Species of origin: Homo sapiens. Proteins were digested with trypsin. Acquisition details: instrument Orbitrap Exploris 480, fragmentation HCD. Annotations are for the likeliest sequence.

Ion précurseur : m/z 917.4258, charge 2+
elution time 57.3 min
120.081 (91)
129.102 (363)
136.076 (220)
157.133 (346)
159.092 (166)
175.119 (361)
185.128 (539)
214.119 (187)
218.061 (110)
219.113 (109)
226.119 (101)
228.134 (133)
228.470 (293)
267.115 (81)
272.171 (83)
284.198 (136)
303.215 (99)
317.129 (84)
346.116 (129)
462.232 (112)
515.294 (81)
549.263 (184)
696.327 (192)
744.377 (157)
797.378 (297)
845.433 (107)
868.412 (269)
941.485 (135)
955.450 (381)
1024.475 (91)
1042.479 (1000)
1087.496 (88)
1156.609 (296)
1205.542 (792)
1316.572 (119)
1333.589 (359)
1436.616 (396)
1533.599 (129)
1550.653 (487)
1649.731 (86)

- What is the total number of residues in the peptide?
  Number of residues: 17.

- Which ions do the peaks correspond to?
  y1 at 175.12, y4 at 462.23, y5 at 549.26, y6 at 696.33, y7 at 797.38, y8 at 868.41, y9 at 955.45, y10 at 1042.48, y11 at 1205.54, y12 at 1333.59, y13 at 1436.62, y14 at 1550.65, y15 at 1649.73, b2 at 185.13, b3 at 284.20, y10-H2O at 1024.48, y12-NH3 at 1316.57, a2 at 157.13, internal-VN at 214.12, internal-NC at 218.06, internal-VNC at 317.13, internal-NCQ at 346.12, Imm-F at 120.08, Imm-Y at 136.08

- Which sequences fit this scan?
  ALVNCQYSSATFSTGER, 99%

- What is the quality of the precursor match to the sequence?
  That is an error of +0.4 ppm, since the calculated m/z is 917.4254.

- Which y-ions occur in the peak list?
  y1, y4, y5, y6, y7, y8, y9, y10, y11, y12, y13, y14 and y15.

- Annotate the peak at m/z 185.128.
  It is b2 at m/z 185.128: the first 2 residues (AL), charge 1+.